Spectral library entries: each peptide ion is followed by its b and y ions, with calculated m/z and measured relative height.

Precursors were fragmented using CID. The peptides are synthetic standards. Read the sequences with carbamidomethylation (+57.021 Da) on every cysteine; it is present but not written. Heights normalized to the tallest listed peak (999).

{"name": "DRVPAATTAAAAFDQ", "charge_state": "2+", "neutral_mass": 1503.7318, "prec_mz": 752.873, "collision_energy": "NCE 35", "peaks": {"262.103": [233, "y2"], "272.135": [62, "b2"], "356.193": [1, "b7^2"], "371.204": [155, "b3"], "409.172": [344, "y3"], "442.235": [16, "b9^2"], "468.257": [16, "b4"], "477.754": [52, "b10^2"], "480.209": [391, "y4"], "513.272": [157, "b11^2"], "539.294": [225, "b5"], "548.791": [298, "b12^2"], "551.246": [337, "y5"], "610.331": [199, "b6"], "622.283": [513, "y6"], "622.325": [513, "b13^2"], "679.839": [256, "b14^2"], "693.320": [143, "y7"], "695.360": [19, "y14^2"], "711.378": [191, "b7"], "794.368": [147, "y8"], "812.426": [145, "b8"], "883.463": [466, "b9"], "895.416": [153, "y9"], "954.500": [674, "b10"], "966.453": [99, "y10"], "1025.537": [999, "b11"], "1037.490": [12, "y11"], "1096.575": [820, "b12"], "1134.543": [273, "y12"], "1233.611": [44, "y13"], "1243.643": [461, "b13"], "1358.670": [295, "b14"]}}

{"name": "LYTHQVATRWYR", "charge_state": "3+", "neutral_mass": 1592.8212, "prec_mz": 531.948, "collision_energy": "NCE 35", "peaks": {"175.119": [11, "y1"], "258.134": [3, "b4^2"], "262.634": [3, "y3^2"], "277.155": [47, "b2"], "322.164": [9, "b5^2"], "338.182": [4, "y2"], "340.685": [4, "y4^2"], "378.202": [20, "b3"], "391.209": [10, "y5^2"], "426.727": [18, "y6^2"], "476.262": [39, "y7^2"], "515.261": [35, "b4"], "535.791": [1, "b9^2"], "540.291": [136, "y8^2"], "608.820": [167, "y9^2"], "628.830": [7, "b10^2"], "643.320": [8, "b5"], "659.344": [999, "y10^2"], "680.363": [4, "y4"], "710.362": [16, "b11^2"], "740.876": [191, "y11^2"], "742.388": [13, "b6"], "781.410": [1, "y5"], "813.425": [3, "b7"], "852.448": [2, "y6"], "914.473": [3, "b8"], "951.516": [1, "y7"], "1079.574": [1, "y8"]}}

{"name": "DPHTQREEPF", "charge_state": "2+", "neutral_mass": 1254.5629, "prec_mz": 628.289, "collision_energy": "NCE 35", "peaks": {"213.087": [1, "b2"], "263.139": [54, "y2"], "290.130": [1, "b5^2"], "339.166": [1, "y5^2"], "350.146": [4, "b3"], "368.180": [1, "b6^2"], "392.182": [3, "y3"], "403.196": [1, "y6^2"], "451.194": [1, "b4"], "453.719": [1, "y7^2"], "497.223": [8, "b8^2"], "522.249": [567, "y8^2"], "545.749": [8, "b9^2"], "570.775": [999, "y9^2"], "579.252": [3, "b5"], "677.325": [7, "y5"], "735.353": [2, "b6"], "805.384": [15, "y6"], "864.396": [4, "b7"], "906.432": [57, "y7"], "993.438": [56, "b8"], "1043.490": [5, "y8"], "1090.491": [1, "b9"]}}

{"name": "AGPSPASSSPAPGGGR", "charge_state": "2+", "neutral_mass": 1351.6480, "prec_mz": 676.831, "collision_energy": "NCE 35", "peaks": {"226.119": [15, "b3"], "232.140": [9, "y2"], "289.162": [10, "y3"], "313.151": [87, "b4"], "346.183": [21, "y4"], "349.683": [4, "y8^2"], "393.199": [1, "y9^2"], "410.203": [31, "b5"], "436.715": [5, "y10^2"], "443.236": [620, "y5"], "481.241": [101, "b6"], "514.273": [43, "y6"], "520.760": [659, "y12^2"], "564.276": [14, "y13^2"], "568.273": [85, "b7"], "611.326": [655, "y7"], "612.802": [837, "y14^2"], "641.313": [102, "y15^2"], "655.305": [100, "b8"], "698.358": [353, "y8"], "742.337": [122, "b9"], "785.390": [334, "y9"], "839.389": [19, "b10"], "872.422": [348, "y10"], "910.427": [329, "b11"], "943.459": [112, "y11"], "1007.479": [12, "b12"], "1040.512": [999, "y12"], "1064.501": [11, "b13"], "1121.522": [10, "b14"], "1127.544": [81, "y13"], "1178.544": [15, "b15"], "1224.597": [6, "y14"]}}

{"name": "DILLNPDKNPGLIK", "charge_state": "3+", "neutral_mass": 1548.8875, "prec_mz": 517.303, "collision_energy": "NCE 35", "peaks": {"147.113": [2, "y1"], "187.144": [11, "y3^2"], "229.118": [852, "b2"], "260.197": [13, "y2"], "264.181": [54, "y5^2"], "321.203": [11, "y6^2"], "342.202": [221, "b3"], "373.281": [4, "y3"], "385.250": [29, "y7^2"], "430.302": [22, "y4"], "442.764": [6, "y8^2"], "455.256": [88, "b8^2"], "455.286": [88, "b4"], "491.290": [103, "y9^2"], "527.355": [103, "y5"], "548.311": [328, "y10^2"], "560.803": [5, "b10^2"], "569.329": [39, "b5"], "589.314": [11, "b11^2"], "604.854": [999, "y11^2"], "641.398": [44, "y6"], "645.856": [28, "b12^2"], "666.382": [4, "b6"], "702.398": [40, "b13^2"], "769.493": [5, "y7"], "781.409": [8, "b7"], "884.520": [1, "y8"], "909.504": [16, "b8"], "981.573": [8, "y9"], "1023.547": [17, "b9"], "1290.705": [1, "b12"]}}

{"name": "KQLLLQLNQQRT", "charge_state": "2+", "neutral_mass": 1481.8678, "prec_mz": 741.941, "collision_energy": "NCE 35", "peaks": {"257.161": [44, "b2"], "276.167": [74, "y2"], "370.245": [98, "b3"], "380.209": [10, "y6^2"], "404.225": [130, "y3"], "419.281": [5, "b7^2"], "444.238": [10, "y7^2"], "476.303": [6, "b8^2"], "483.329": [185, "b4"], "500.780": [25, "y8^2"], "532.284": [199, "y4"], "540.332": [7, "b9^2"], "557.322": [19, "y9^2"], "596.413": [329, "b5"], "604.362": [28, "b10^2"], "646.327": [615, "y5"], "677.894": [248, "y11^2"], "682.412": [956, "b11^2"], "724.472": [560, "b6"], "759.411": [605, "y6"], "837.556": [200, "b7"], "887.469": [999, "y7"], "951.599": [98, "b8"], "1000.553": [923, "y8"], "1079.657": [77, "b9"], "1113.637": [472, "y9"], "1207.716": [59, "b10"], "1226.722": [544, "y10"], "1354.780": [169, "y11"], "1363.817": [7, "b11"]}}

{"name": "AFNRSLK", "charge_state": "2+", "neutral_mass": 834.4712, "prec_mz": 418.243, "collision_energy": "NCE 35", "peaks": {"147.113": [197, "y1"], "219.113": [98, "b2"], "245.132": [7, "b4^2"], "252.169": [15, "y4^2"], "260.197": [54, "y2"], "288.648": [27, "b5^2"], "309.190": [67, "y5^2"], "333.156": [58, "b3"], "345.190": [42, "b6^2"], "347.229": [79, "y3"], "382.724": [291, "y6^2"], "489.257": [100, "b4"], "503.330": [73, "y4"], "576.289": [132, "b5"], "617.373": [491, "y5"], "689.373": [999, "b6"], "764.441": [30, "y6"]}}

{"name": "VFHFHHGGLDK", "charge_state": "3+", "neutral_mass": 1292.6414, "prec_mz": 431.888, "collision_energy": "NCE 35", "peaks": {"147.113": [57, "y1"], "188.116": [2, "y3^2"], "245.137": [6, "y5^2"], "247.144": [114, "b2"], "262.140": [19, "y2"], "266.139": [5, "b4^2"], "313.666": [296, "y6^2"], "334.669": [22, "b5^2"], "375.224": [10, "y3"], "382.196": [78, "y7^2"], "384.203": [141, "b3"], "403.198": [150, "b6^2"], "431.709": [1, "b7^2"], "432.245": [1, "y4"], "455.730": [226, "y8^2"], "460.220": [48, "b8^2"], "489.267": [212, "y5"], "516.762": [34, "b9^2"], "524.260": [999, "y9^2"], "531.271": [28, "b4"], "574.275": [338, "b10^2"], "597.794": [371, "y10^2"], "626.326": [143, "y6"], "668.330": [110, "b5"], "763.385": [72, "y7"], "805.389": [7, "b6"], "862.411": [1, "b7"], "910.453": [25, "y8"], "919.432": [9, "b8"]}}

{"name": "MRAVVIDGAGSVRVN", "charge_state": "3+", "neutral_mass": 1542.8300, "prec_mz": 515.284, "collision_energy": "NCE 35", "peaks": {"232.129": [28, "y2"], "244.153": [15, "y4^2"], "279.165": [15, "b5^2"], "287.669": [15, "y5^2"], "288.149": [14, "b2"], "316.180": [57, "y6^2"], "335.707": [21, "b6^2"], "351.698": [32, "y7^2"], "359.186": [17, "b3"], "380.209": [59, "y8^2"], "388.230": [139, "y3"], "393.221": [83, "b7^2"], "421.731": [74, "b8^2"], "437.723": [71, "y9^2"], "457.250": [530, "b9^2"], "458.254": [138, "b4"], "485.761": [266, "b10^2"], "487.299": [510, "y4"], "494.265": [256, "y10^2"], "529.277": [83, "b11^2"], "543.799": [16, "y11^2"], "557.323": [105, "b5"], "574.331": [150, "y5"], "578.811": [130, "b12^2"], "593.333": [20, "y12^2"], "628.852": [13, "y13^2"], "631.352": [470, "y6"], "656.861": [229, "b13^2"], "670.407": [112, "b6"], "702.389": [46, "y7"], "706.396": [999, "b14^2"], "706.902": [999, "y14^2"], "759.411": [29, "y8"], "785.434": [91, "b7"], "842.455": [58, "b8"], "874.438": [16, "y9"], "913.492": [27, "b9"], "970.514": [6, "b10"]}}

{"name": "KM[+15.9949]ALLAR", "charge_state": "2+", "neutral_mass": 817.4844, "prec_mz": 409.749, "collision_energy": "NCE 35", "peaks": {"175.119": [97, "y1"], "246.156": [217, "y2"], "272.184": [5, "y5^2"], "276.138": [49, "b2"], "287.175": [7, "b5^2"], "345.702": [95, "y6^2"], "347.175": [23, "b3"], "359.240": [130, "y3"], "460.259": [30, "b4"], "472.324": [150, "y4"], "543.361": [750, "y5"], "573.343": [41, "b5"], "644.380": [60, "b6"], "690.397": [999, "y6"]}}

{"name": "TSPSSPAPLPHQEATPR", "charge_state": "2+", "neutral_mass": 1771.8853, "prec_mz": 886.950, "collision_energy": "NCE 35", "peaks": {"272.172": [32, "y2"], "286.140": [1, "b3"], "373.172": [25, "b4"], "373.219": [25, "y3"], "444.257": [42, "y4"], "460.204": [12, "b5"], "468.238": [48, "y8^2"], "524.780": [6, "y9^2"], "557.257": [5, "b6"], "573.299": [123, "y5"], "573.307": [123, "y10^2"], "608.825": [15, "y11^2"], "628.294": [25, "b7"], "657.352": [249, "y12^2"], "665.325": [8, "b13^2"], "700.868": [189, "y13^2"], "701.358": [189, "y6"], "725.346": [4, "b8"], "744.384": [15, "y14^2"], "751.368": [3, "b15^2"], "792.910": [999, "y15^2"], "836.426": [36, "y16^2"], "838.417": [123, "y7"], "838.430": [123, "b9"], "935.469": [582, "y8"], "935.483": [582, "b10"], "1048.553": [25, "y9"], "1072.542": [38, "b11"], "1145.606": [440, "y10"], "1200.601": [30, "b12"], "1216.643": [48, "y11"], "1313.696": [298, "y12"], "1329.643": [41, "b13"], "1400.680": [56, "b14"], "1400.728": [56, "y13"], "1487.760": [14, "y14"], "1501.728": [51, "b15"], "1584.813": [6, "y15"], "1598.781": [2, "b16"]}}

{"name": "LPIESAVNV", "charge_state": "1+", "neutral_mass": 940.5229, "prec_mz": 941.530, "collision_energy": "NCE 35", "peaks": {"324.228": [26, "b3"], "331.198": [9, "y3"], "402.235": [4, "y4"], "453.271": [206, "b4"], "489.267": [24, "y5"], "540.303": [104, "b5"], "611.340": [485, "b6"], "618.309": [73, "y6"], "710.408": [999, "b7"], "731.393": [17, "y7"], "824.451": [795, "b8"], "828.446": [53, "y8"]}}

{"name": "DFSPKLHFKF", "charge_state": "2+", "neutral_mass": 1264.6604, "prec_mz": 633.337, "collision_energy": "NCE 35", "peaks": {"263.103": [120, "b2"], "288.145": [2, "b5^2"], "294.181": [128, "y2"], "346.200": [4, "y5^2"], "350.135": [80, "b3"], "413.216": [63, "b7^2"], "441.250": [147, "y3"], "447.187": [11, "b4"], "458.774": [318, "y7^2"], "486.751": [81, "b8^2"], "502.290": [486, "y8^2"], "550.798": [999, "b9^2"], "575.824": [614, "y9^2"], "578.309": [132, "y4"], "688.366": [79, "b6"], "691.393": [74, "y5"], "819.488": [49, "y6"], "825.425": [320, "b7"], "916.540": [413, "y7"], "972.494": [344, "b8"], "1003.572": [125, "y8"], "1100.589": [17, "b9"], "1150.641": [1, "y9"]}}